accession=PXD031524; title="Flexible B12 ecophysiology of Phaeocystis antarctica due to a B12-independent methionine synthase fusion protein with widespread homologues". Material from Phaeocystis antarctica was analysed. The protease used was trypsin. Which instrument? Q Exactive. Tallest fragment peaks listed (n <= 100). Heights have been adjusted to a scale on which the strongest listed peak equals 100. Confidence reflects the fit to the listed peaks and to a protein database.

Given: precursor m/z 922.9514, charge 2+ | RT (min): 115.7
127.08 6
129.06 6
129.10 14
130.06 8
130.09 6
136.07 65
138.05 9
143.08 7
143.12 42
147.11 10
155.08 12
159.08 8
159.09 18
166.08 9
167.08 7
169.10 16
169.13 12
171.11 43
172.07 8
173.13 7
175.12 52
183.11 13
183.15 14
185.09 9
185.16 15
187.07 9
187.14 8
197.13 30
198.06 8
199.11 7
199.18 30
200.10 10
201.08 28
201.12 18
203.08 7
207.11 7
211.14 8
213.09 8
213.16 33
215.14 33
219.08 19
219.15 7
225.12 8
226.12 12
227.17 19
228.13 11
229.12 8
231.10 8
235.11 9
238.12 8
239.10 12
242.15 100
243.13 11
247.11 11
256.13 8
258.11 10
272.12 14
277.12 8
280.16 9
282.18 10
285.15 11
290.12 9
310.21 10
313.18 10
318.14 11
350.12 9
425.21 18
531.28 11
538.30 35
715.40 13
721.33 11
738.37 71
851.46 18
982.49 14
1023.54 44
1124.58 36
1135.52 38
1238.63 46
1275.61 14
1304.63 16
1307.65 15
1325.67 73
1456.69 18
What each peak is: y1+ 175.12; y3+ 425.21; y4+ 538.30; y6+ 738.37; y7+ 851.46; y9+ 1023.54; y10+ 1124.58; y11+ 1238.63; y12+ 1325.67; y13+ 1456.69; b2+ 171.11; b3+ 242.15; y12-H2O+ 1307.65; a2+ 143.12; internal AE 201.08; internal EL-CO 215.14; internal AM(+15.99) 219.08; internal EL-H2O 225.12; internal EL 243.13; internal VAM(+15.99) 318.14; internal AM(+15.99)M 350.12; immonium Y 136.07
Top candidate: AVAM(+15.99)MSNTTAIAELYSR
Estimated confidence: more likely than not
Could also be: AVAMM(+15.99)SNTTAIAELYSR (less likely)
The doubt is over which residue is modified.
Source protein: Tubulin/FtsZ 2-layer sandwich domain-containing protein (PANT1444_LOCUS2142, A0A7S0HDG0)
Location: 41-57
Organism: Phaeocystis antarctica